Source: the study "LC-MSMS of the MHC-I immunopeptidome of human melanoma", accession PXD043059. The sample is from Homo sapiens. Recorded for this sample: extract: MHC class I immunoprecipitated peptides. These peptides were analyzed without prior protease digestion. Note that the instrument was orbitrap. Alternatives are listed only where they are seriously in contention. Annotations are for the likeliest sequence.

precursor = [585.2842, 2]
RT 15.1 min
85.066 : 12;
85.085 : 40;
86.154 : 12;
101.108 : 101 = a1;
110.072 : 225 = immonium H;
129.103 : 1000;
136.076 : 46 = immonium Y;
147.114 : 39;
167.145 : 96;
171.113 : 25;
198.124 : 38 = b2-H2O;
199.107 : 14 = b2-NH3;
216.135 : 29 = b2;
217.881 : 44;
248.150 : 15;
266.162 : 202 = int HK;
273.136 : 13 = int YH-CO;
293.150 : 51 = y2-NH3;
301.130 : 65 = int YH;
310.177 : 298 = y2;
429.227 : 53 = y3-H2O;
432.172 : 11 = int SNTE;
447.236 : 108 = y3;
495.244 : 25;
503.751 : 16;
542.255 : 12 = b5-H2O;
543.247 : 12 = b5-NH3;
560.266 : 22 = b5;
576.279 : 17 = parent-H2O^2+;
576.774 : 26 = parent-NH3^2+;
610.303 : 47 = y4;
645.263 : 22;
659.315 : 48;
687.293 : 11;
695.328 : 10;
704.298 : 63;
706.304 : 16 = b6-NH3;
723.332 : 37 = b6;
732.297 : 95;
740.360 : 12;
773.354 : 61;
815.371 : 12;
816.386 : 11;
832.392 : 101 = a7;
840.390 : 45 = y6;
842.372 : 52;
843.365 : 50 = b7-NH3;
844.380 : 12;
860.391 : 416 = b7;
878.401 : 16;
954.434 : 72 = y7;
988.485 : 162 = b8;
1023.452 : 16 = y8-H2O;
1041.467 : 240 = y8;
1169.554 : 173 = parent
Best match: KSNTEYHKY (99%)
Calculated mass: 1168.5513 Da
Precursor error: +2.2 ppm
Cleavages seen: 7 of 8
Source protein: E3 ubiquitin-protein ligase HUWE1 (HUWE1, Q7Z6Z7)
Location: 4263-4271
Precursor neutral mass: 1168.554 Da
Order not shown by the fragments: T4-E5